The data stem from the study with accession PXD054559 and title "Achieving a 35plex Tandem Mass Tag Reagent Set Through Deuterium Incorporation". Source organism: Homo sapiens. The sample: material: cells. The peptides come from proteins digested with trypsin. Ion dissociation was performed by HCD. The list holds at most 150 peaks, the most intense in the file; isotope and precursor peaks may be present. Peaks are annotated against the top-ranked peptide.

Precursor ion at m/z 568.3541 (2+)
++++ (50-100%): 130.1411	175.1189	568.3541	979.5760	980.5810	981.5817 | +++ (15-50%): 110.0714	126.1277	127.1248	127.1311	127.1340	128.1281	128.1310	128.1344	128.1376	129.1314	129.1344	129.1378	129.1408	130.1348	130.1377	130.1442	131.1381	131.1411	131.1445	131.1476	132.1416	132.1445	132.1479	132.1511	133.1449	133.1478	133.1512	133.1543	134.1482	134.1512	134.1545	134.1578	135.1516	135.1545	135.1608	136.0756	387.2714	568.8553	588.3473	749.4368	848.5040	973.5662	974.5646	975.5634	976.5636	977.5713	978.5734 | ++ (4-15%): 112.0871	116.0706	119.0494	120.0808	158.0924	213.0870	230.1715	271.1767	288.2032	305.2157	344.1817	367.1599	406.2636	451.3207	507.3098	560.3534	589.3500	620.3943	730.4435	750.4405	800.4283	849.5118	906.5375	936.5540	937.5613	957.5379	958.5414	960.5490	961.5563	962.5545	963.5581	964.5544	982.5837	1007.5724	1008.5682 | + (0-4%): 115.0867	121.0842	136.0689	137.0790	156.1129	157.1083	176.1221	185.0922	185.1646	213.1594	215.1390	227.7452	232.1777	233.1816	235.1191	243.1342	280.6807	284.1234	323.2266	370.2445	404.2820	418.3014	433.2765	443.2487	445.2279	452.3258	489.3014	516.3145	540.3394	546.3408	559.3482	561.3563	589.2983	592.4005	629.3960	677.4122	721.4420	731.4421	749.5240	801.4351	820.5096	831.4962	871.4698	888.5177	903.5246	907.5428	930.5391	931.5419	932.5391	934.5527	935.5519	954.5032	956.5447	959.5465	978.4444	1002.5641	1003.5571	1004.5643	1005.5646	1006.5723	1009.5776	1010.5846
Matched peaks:
175.1189  y1+ +R
288.2032  y2+ +L
387.2714  y3+ +V
516.3145  y4+ +E
629.3960  y5+ +L
730.4435  y6+ +T
406.2636  b1+ +(+304.21)-T
507.3098  b2+ +T
620.3943  b3+ +L
749.4368  b4+ +E
848.5040  b5+ +V
157.1083  y1-H2O+
158.0924  y1-NH3+
271.1767  y2-NH3+
370.2445  y3-NH3+
489.3014  b2-H2O+
592.4005  a3+
721.4420  a4+
820.5096  a5+
559.3482  prec-H2O++
568.3541  prec++
344.1817  internal TLE
443.2487  internal TLEV
112.0871  immonium R-NH3
305.2157  tag ion
126.1277  reporter
127.1248  reporter
127.1311  reporter
127.1340  reporter
128.1281  reporter
128.1310  reporter
128.1344  reporter
128.1376  reporter
129.1314  reporter
129.1344  reporter
129.1378  reporter
129.1408  reporter
130.1348  reporter
130.1377  reporter
130.1411  reporter
130.1442  reporter
131.1381  reporter
131.1411  reporter
131.1445  reporter
131.1476  reporter
132.1416  reporter
132.1445  reporter
132.1479  reporter
132.1511  reporter
133.1449  reporter
133.1478  reporter
133.1512  reporter
133.1543  reporter
134.1482  reporter
134.1512  reporter
134.1545  reporter
134.1578  reporter
135.1516  reporter
135.1545  reporter
135.1608  reporter
176.1221  y1+ M+1
568.8553  prec++ M+1
731.4421  y6+ M+1
750.4405  b4+ M+1
849.5118  b5+ M+1
Top hit: (+304.21)-TTLEVLR
Probability: 0.99
Chemical formula: C44[13C]7H91N11[15N]2O15 | Intensity explained: 66% | Cleavages seen: 6 of 6 | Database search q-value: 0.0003 | Residues whose order the peaks leave open: none